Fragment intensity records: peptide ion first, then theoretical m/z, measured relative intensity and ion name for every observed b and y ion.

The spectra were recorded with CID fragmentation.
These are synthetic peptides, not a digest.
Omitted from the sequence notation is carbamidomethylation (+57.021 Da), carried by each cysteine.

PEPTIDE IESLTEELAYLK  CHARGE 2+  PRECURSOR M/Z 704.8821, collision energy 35
m=243.134 i=31 [b2+],
m=260.197 i=7 [y2+],
m=330.166 i=9 [b3+],
m=423.260 i=39 [y3+],
m=443.250 i=4 [b4+],
m=483.761 i=4 [y8++],
m=494.297 i=24 [y4+],
m=540.303 i=2 [y9++],
m=544.298 i=6 [b5+],
m=583.819 i=4 [y10++],
m=607.381 i=19 [y5+],
m=648.340 i=11 [y11++],
m=673.340 i=15 [b6+],
m=736.424 i=23 [y6+],
m=802.383 i=6 [b7+],
m=865.467 i=38 [y7+],
m=915.467 i=9 [b8+],
m=966.514 i=71 [y8+],
m=986.504 i=20 [b9+],
m=1079.598 i=17 [y9+],
m=1149.567 i=12 [b10+],
m=1166.630 i=100 [y10+],
m=1262.651 i=10 [b11+],
m=1295.673 i=5 [y11+]

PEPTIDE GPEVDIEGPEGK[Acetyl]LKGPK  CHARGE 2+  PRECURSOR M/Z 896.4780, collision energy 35
m=284.124 i=3 [b3+],
m=301.187 i=6 [y3+],
m=383.193 i=3 [b4+],
m=429.282 i=3 [y4+],
m=498.219 i=7 [b5+],
m=526.809 i=6 [y10++],
m=542.366 i=4 [y5+],
m=591.330 i=3 [y11++],
m=611.304 i=5 [b6+],
m=625.799 i=1 [b12++],
m=647.872 i=9 [y12++],
m=705.385 i=6 [y13++],
m=712.472 i=4 [y6+],
m=740.346 i=18 [b7+],
m=746.388 i=1 [b14++],
m=754.920 i=15 [y14++],
m=769.493 i=14 [y7+],
m=774.899 i=2 [b15++],
m=797.368 i=5 [b8+],
m=819.441 i=5 [y15++],
m=823.425 i=3 [b16++],
m=867.967 i=6 [y16++],
m=995.588 i=22 [y9+],
m=1023.463 i=5 [b10+],
m=1052.610 i=100 [y10+],
m=1181.652 i=34 [y11+],
m=1250.590 i=3 [b12+],
m=1294.737 i=18 [y12+],
m=1363.674 i=3 [b13+],
m=1409.763 i=12 [y13+],
m=1491.769 i=7 [b14+],
m=1508.832 i=2 [y14+],
m=1548.790 i=3 [b15+],
m=1645.843 i=1 [b16+]

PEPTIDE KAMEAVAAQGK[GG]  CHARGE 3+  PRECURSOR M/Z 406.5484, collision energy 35
m=166.094 i=3 [b3++],
m=200.139 i=10 [b2+],
m=223.622 i=20 [y3++],
m=230.615 i=1 [b4++],
m=259.140 i=17 [y4++],
m=261.156 i=13 [y1+],
m=266.133 i=4 [b5++],
m=294.659 i=56 [y5++],
m=315.668 i=39 [b6++],
m=318.177 i=100 [y2+],
m=331.180 i=2 [b3+],
m=344.193 i=19 [y6++],
m=351.186 i=61 [b7++],
m=379.711 i=3 [y7++],
m=386.705 i=60 [b8++],
m=444.233 i=2 [y8++],
m=446.236 i=22 [y3+],
m=450.734 i=49 [b9++],
m=460.222 i=7 [b4+],
m=479.245 i=26 [b10++],
m=509.753 i=2 [y9++],
m=517.273 i=40 [y4+],
m=531.260 i=56 [b5+],
m=545.271 i=13 [y10++],
m=588.310 i=59 [y5+],
m=630.328 i=59 [b6+],
m=687.378 i=2 [y6+],
m=701.365 i=37 [b7+],
m=772.402 i=13 [b8+]

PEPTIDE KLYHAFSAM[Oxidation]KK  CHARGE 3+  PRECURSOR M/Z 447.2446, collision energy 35
m=147.113 i=10 [y1+],
m=242.186 i=2 [b2+],
m=271.658 i=19 [b4++],
m=275.208 i=4 [y2+],
m=290.660 i=4 [y5++],
m=307.176 i=17 [b5++],
m=364.194 i=15 [y6++],
m=380.711 i=25 [b6++],
m=399.713 i=56 [y7++],
m=405.250 i=8 [b3+],
m=422.243 i=8 [y3+],
m=424.227 i=21 [b7++],
m=459.745 i=4 [b8++],
m=468.242 i=15 [y8++],
m=493.280 i=12 [y4+],
m=533.263 i=19 [b9++],
m=542.309 i=33 [b4+],
m=549.774 i=85 [y9++],
m=580.312 i=67 [y5+],
m=597.310 i=69 [b10++],
m=606.316 i=100 [y10++],
m=613.346 i=17 [b5+],
m=727.381 i=31 [y6+],
m=760.414 i=2 [b6+],
m=798.418 i=10 [y7+],
m=1065.519 i=4 [b9+]

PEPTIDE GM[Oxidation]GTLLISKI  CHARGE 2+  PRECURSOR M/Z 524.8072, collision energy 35
m=205.064 i=3 [b2+],
m=260.197 i=15 [y2+],
m=262.086 i=5 [b3+],
m=287.202 i=3 [y5++],
m=347.229 i=64 [y3+],
m=363.133 i=8 [b4+],
m=394.268 i=29 [y7++],
m=422.779 i=12 [y8++],
m=459.260 i=100 [b9++],
m=460.313 i=10 [y4+],
m=476.217 i=25 [b5+],
m=496.296 i=83 [y9++],
m=573.397 i=19 [y5+],
m=589.301 i=25 [b6+],
m=686.481 i=10 [y6+],
m=702.385 i=58 [b7+],
m=787.529 i=12 [y7+],
m=789.417 i=19 [b8+],
m=844.550 i=24 [y8+],
m=917.512 i=19 [b9+]

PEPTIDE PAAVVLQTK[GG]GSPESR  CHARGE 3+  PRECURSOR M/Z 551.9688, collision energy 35
m=169.097 i=8 [b2+],
m=240.134 i=16 [b3+],
m=244.627 i=6 [y4++],
m=262.151 i=10 [y2+],
m=288.143 i=1 [y5++],
m=339.203 i=24 [b4+],
m=391.194 i=5 [y3+],
m=438.271 i=58 [b5+],
m=488.246 i=100 [y4+],
m=511.803 i=9 [b9++],
m=540.314 i=94 [b10++],
m=575.278 i=16 [y5+],
m=583.830 i=3 [b11++],
m=608.818 i=23 [y10++],
m=632.300 i=75 [y6+],
m=658.352 i=28 [y11++],
m=679.414 i=31 [b7+],
m=696.878 i=6 [b13++],
m=707.886 i=17 [y12++],
m=740.394 i=2 [b14++],
m=743.405 i=56 [y13++],
m=778.923 i=21 [y14++],
m=780.461 i=13 [b8+],
m=874.438 i=6 [y7+],
m=975.485 i=9 [y8+],
m=1166.653 i=1 [b11+]

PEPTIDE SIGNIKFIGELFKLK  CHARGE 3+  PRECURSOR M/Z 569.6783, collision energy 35
m=201.123 i=2 [b2+],
m=417.758 i=1 [y7++],
m=535.360 i=2 [y4+],
m=725.445 i=2 [y12++],
m=753.956 i=100 [y13++],
m=760.435 i=1 [b7+],
m=834.508 i=2 [y7+]

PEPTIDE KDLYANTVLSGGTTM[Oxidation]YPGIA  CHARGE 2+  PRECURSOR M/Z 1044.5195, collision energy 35
m=357.213 i=26 [y4+],
m=520.277 i=16 [y5+],
m=581.809 i=2 [b11++],
m=591.314 i=5 [b5+],
m=610.320 i=6 [b12++],
m=660.843 i=1 [b13++],
m=667.312 i=7 [y6+],
m=705.357 i=7 [b6+],
m=711.367 i=2 [b14++],
m=784.885 i=3 [b15++],
m=806.404 i=11 [b7+],
m=869.407 i=4 [y8+],
m=905.473 i=55 [b8+],
m=914.943 i=11 [b17++],
m=926.429 i=14 [y9+],
m=943.454 i=14 [b18++],
m=983.450 i=23 [y10+],
m=999.996 i=100 [b19++],
m=1018.557 i=77 [b9+],
m=1070.482 i=18 [y11+],
m=1105.589 i=40 [b10+],
m=1162.610 i=12 [b11+],
m=1183.566 i=45 [y12+],
m=1282.635 i=9 [y13+],
m=1320.679 i=15 [b13+],
m=1383.682 i=15 [y14+],
m=1421.727 i=4 [b14+],
m=1497.725 i=2 [y15+],
m=1568.762 i=16 [y16+],
m=1731.826 i=65 [y17+],
m=1885.900 i=2 [b18+]

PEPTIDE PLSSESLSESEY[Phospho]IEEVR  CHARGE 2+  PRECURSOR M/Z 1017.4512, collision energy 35
m=298.176 i=2 [b3+],
m=385.208 i=3 [b4+],
m=403.230 i=9 [y3+],
m=514.251 i=11 [b5+],
m=532.273 i=14 [y4+],
m=552.734 i=1 [y8++],
m=601.283 i=6 [b6+],
m=617.255 i=3 [y9++],
m=645.357 i=20 [y5+],
m=660.771 i=2 [y10++],
m=714.367 i=11 [b7+],
m=717.313 i=2 [y11++],
m=760.829 i=5 [y12++],
m=801.399 i=13 [b8+],
m=825.351 i=2 [y13++],
m=868.867 i=4 [y14++],
m=888.386 i=24 [y6+],
m=912.383 i=19 [y15++],
m=930.441 i=16 [b9+],
m=968.925 i=41 [y16++],
m=1104.461 i=68 [y8+],
m=1146.516 i=6 [b11+],
m=1233.504 i=9 [y9+],
m=1320.536 i=100 [y10+],
m=1389.546 i=10 [b12+],
m=1433.620 i=21 [y11+],
m=1502.630 i=12 [b13+],
m=1520.652 i=31 [y12+],
m=1631.672 i=9 [b14+],
m=1649.694 i=5 [y13+],
m=1736.726 i=5 [y14+],
m=1760.715 i=4 [b15+],
m=1823.758 i=7 [y15+],
m=1859.783 i=6 [b16+]

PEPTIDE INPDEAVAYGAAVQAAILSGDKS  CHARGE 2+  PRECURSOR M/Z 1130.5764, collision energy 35
m=406.193 i=5 [y4+],
m=493.225 i=18 [y5+],
m=569.257 i=1 [b5+],
m=606.309 i=26 [y6+],
m=640.294 i=4 [b6+],
m=719.393 i=18 [y7+],
m=739.362 i=13 [b7+],
m=790.430 i=15 [y8+],
m=810.399 i=15 [b8+],
m=810.933 i=7 [y17++],
m=861.468 i=29 [y9+],
m=910.973 i=1 [y19++],
m=973.463 i=36 [b9+],
m=989.526 i=43 [y10+],
m=1017.013 i=100 [y21++],
m=1030.484 i=10 [b10+],
m=1074.034 i=3 [y22++],
m=1088.595 i=32 [y11+],
m=1101.521 i=17 [b11+],
m=1159.632 i=45 [y12+],
m=1172.558 i=18 [b12+],
m=1230.669 i=23 [y13+],
m=1271.627 i=20 [b13+],
m=1287.690 i=99 [y14+],
m=1399.685 i=7 [b14+],
m=1450.754 i=55 [y15+],
m=1470.722 i=7 [b15+],
m=1521.791 i=55 [y16+],
m=1541.759 i=13 [b16+],
m=1620.859 i=12 [y17+],
m=1654.844 i=18 [b17+],
m=1691.896 i=6 [y18+],
m=1767.928 i=10 [b18+],
m=1820.939 i=2 [y19+],
m=1854.960 i=3 [b19+]

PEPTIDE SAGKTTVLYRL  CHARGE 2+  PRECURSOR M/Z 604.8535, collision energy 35
m=288.203 i=6 [y2+],
m=332.213 i=1 [y5++],
m=344.193 i=13 [b4+],
m=382.737 i=4 [y6++],
m=433.261 i=1 [y7++],
m=445.241 i=17 [b5+],
m=451.266 i=17 [y3+],
m=461.256 i=2 [b9++],
m=497.308 i=12 [y8++],
m=525.819 i=39 [y9++],
m=539.306 i=100 [b10++],
m=546.288 i=8 [b6+],
m=561.338 i=16 [y10++],
m=564.350 i=48 [y4+],
m=645.357 i=10 [b7+],
m=663.419 i=20 [y5+],
m=758.441 i=9 [b8+],
m=764.466 i=45 [y6+],
m=865.514 i=96 [y7+],
m=921.504 i=5 [b9+],
m=1050.631 i=5 [y9+],
m=1077.605 i=5 [b10+]

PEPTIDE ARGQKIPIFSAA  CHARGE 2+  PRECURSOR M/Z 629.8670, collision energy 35
m=228.146 i=3 [b2+],
m=248.124 i=2 [y3+],
m=285.167 i=2 [b3+],
m=327.706 i=2 [b6++],
m=376.232 i=3 [b7++],
m=395.193 i=10 [y4+],
m=413.226 i=10 [b4+],
m=423.758 i=3 [y8++],
m=432.774 i=11 [b8++],
m=487.787 i=3 [y9++],
m=506.309 i=34 [b9++],
m=508.277 i=3 [y5+],
m=516.298 i=19 [y10++],
m=541.320 i=36 [b5+],
m=549.825 i=34 [b10++],
m=585.343 i=62 [b11++],
m=594.348 i=24 [y11++],
m=605.329 i=83 [y6+],
m=654.405 i=100 [b6+],
m=718.413 i=9 [y7+],
m=751.457 i=6 [b7+],
m=846.508 i=6 [y8+],
m=864.541 i=35 [b8+],
m=974.567 i=1 [y9+],
m=1011.610 i=12 [b9+],
m=1031.588 i=4 [y10+]